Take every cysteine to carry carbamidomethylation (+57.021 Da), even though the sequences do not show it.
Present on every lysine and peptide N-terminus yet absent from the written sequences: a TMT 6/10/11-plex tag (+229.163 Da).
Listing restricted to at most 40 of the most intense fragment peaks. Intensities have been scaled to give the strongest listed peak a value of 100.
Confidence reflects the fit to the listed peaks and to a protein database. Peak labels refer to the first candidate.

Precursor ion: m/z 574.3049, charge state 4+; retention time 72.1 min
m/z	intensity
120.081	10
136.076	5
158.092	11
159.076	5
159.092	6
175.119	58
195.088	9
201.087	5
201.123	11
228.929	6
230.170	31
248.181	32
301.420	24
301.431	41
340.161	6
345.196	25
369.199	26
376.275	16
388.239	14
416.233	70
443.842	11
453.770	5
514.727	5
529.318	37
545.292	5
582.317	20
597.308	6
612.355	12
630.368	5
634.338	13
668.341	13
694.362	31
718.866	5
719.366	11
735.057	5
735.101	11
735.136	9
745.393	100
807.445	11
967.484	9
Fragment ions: 175.119 y1 | 369.199 y3 | 597.308 y5 | 694.362 y6 | 807.445 y7 | 582.317 y10++ | 668.341 y12++ | 718.866 y13++ | 345.196 b1 | 416.233 b2 | 529.318 b3 | 630.368 b4 | 745.393 b5 | 158.092 y1-NH3 | 612.355 b4-H2O | 388.239 a2 | 159.076 internal TG | 195.088 internal GH | 201.087 internal AE | 230.170 tag ion
Rank 1: DALTDLTGDAERLPVEGHR 0.99
Molecular formula: C94[13C]4H161N28[15N]O34; Theoretical neutral mass: 2293.1865 Da; Explained intensity: 67%; Backbone bonds with an ion: 13 of 18; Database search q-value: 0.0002; Protein match: Diacylglycerol lipase-alpha (Dagla, Q6WQJ1); Organism: Mus musculus; Order taken from the database: G8-D9, A10-R12, V15-E16, G17-H18

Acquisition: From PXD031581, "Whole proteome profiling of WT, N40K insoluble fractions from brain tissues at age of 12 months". organism=Mus musculus. The protease here was trypsin. Spectra from Q Exactive HF, fragmentation method HCD.